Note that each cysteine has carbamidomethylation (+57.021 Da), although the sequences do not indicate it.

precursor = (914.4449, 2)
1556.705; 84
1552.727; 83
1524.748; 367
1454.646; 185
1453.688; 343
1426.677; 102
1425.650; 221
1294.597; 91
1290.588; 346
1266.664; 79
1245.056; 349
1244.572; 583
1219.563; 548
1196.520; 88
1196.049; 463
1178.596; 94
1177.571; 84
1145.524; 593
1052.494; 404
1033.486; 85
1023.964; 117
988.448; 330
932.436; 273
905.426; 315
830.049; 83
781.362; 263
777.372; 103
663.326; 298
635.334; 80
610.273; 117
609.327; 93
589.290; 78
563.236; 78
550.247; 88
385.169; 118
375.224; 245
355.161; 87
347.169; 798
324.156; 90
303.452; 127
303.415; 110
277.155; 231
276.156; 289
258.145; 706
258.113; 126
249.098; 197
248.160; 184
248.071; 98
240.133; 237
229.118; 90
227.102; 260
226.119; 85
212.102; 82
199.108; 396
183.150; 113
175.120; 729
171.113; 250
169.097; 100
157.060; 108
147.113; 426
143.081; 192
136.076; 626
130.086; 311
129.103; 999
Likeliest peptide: MRDFINQQADAYVEK 0.99
Mods: none | Monoisotopic mass: 1826.8621 Da | Error: +7.2 ppm | Intensity explained: 37% | Cleavages seen: 10 of 14 | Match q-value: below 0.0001 | Protein: Secretogranin-3 (SCG3, A0ABI7ZQZ8) | Location: 461-475 | Neutral mass: 1826.875 Da
Peaks accounted for:
129.103 → y1-18
130.086 → y1-17
136.076 → imm. Y
147.113 → y1
258.145 → y2-18
276.156 → y2
375.224 → y3
385.169 → b3-18
550.247 → b4
609.327 → y5
610.273 → b10^2
635.334 → a5
663.326 → b5
777.372 → b6
905.426 → b7
1033.486 → b8
1219.563 → b10
1290.588 → b11
1552.727 → b13

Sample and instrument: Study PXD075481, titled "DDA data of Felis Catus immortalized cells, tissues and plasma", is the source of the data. The sample analysed here came from Felis catus. Tissue homogenized in 8 M urea, reduced (TCEP), alkylated (iodoacetamide), trypsin digested, C18 cleaned; nanoLC DDA on Q Exactive HF, mostly 4 h gradients, three replicate runs per tissue. Experimental condition: material: brain tissue; health: healthy. Protease used: trypsin. Fragmentation: HCD; instrument: Q Exactive HF.